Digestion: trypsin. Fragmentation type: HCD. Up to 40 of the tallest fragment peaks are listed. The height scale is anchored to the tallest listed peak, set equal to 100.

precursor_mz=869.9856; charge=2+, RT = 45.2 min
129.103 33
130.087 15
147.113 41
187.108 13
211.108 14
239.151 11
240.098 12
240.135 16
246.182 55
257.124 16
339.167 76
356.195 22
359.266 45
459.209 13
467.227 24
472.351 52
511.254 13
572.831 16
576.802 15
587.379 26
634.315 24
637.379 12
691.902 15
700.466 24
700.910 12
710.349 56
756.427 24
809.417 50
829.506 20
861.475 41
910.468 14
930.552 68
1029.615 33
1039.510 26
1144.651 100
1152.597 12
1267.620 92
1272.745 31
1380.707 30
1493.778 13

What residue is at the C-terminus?
Lysine, i.e. K.

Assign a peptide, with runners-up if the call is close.
1) [Gln->pyro-Glu]-QVQQKDVTEIDILVK | 0.99

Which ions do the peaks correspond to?
129.10 is y1-H2O, 130.09 is y1-NH3, 147.11 is y1, 211.11 is b2, 246.18 is y2, 257.12 is QQ internal, 339.17 is b3, 356.20 is VQQ internal, 359.27 is y3, 459.21 is TEID internal, 467.23 is b4, 472.35 is y4, 511.25 is b9-H2O++, 572.83 is y10++, 576.80 is b10++, 587.38 is y5, 634.32 is b11++, 691.90 is y12-H2O++, 700.47 is y6, 700.91 is y12++, 710.35 is b6, 756.43 is y13-NH3++, 809.42 is b7, 829.51 is y7, 861.48 is parent-NH3++, 910.47 is b8, 930.55 is y8, 1029.62 is y9, 1039.51 is b9, 1144.65 is y10, 1152.60 is b10, 1267.62 is b11, 1272.75 is y11, 1380.71 is b12, 1493.78 is b13